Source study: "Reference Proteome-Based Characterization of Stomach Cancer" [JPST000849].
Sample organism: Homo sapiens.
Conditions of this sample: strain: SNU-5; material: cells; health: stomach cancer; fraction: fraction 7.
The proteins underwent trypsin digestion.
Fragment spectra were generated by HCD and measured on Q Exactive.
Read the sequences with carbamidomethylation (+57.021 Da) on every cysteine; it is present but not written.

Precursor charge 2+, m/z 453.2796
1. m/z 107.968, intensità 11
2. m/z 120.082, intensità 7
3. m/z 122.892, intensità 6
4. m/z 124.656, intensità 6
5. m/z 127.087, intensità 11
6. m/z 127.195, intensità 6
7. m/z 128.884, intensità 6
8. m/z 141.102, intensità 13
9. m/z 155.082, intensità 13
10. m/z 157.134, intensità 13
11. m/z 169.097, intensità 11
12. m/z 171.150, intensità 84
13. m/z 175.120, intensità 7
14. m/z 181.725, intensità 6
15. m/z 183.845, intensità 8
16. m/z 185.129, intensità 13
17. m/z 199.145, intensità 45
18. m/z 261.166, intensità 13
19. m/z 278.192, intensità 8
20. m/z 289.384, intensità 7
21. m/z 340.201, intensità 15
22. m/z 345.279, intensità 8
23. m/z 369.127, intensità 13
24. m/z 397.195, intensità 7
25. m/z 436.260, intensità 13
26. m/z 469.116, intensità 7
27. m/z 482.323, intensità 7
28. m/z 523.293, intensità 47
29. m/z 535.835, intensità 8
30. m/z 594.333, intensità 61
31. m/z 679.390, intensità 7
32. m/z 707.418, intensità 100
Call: VVLASASPR[+6.0201] 99%
Modifications: a heavy SILAC label on R9
Calculated monoisotopic mass: 904.5437 Da
Precursor mass error: +1.0 ppm
Share of listed intensity explained: 68%
Bonds covered: 5 of 8
Species: Homo sapiens
Measured neutral mass: 904.545 Da
Order taken from the database: A6-S7, P8-R9
Assigned peaks:
1. m/z 107.968, intensità 11 "?"
2. m/z 120.082, intensità 7 "?"
3. m/z 122.892, intensità 6 "?"
4. m/z 124.656, intensità 6 "?"
5. m/z 127.087, intensità 11 "?"
6. m/z 127.195, intensità 6 "?"
7. m/z 128.884, intensità 6 "?"
8. m/z 141.102, intensità 13 "?"
9. m/z 155.082, intensità 13 "?"
10. m/z 157.134, intensità 13 "internal LA-28"
11. m/z 169.097, intensità 11 "?"
12. m/z 171.150, intensità 84 "a2"
13. m/z 175.120, intensità 7 "?"
14. m/z 181.725, intensità 6 "?"
15. m/z 183.845, intensità 8 "?"
16. m/z 185.129, intensità 13 "internal LA"
17. m/z 199.145, intensità 45 "b2"
18. m/z 261.166, intensità 13 "y2-17"
19. m/z 278.192, intensità 8 "y2"
20. m/z 289.384, intensità 7 "?"
21. m/z 340.201, intensità 15 "?"
22. m/z 345.279, intensità 8 "?"
23. m/z 369.127, intensità 13 "?"
24. m/z 397.195, intensità 7 "?"
25. m/z 436.260, intensità 13 "y4"
26. m/z 469.116, intensità 7 "?"
27. m/z 482.323, intensità 7 "?"
28. m/z 523.293, intensità 47 "y5"
29. m/z 535.835, intensità 8 "?"
30. m/z 594.333, intensità 61 "y6"
31. m/z 679.390, intensità 7 "?"
32. m/z 707.418, intensità 100 "y7"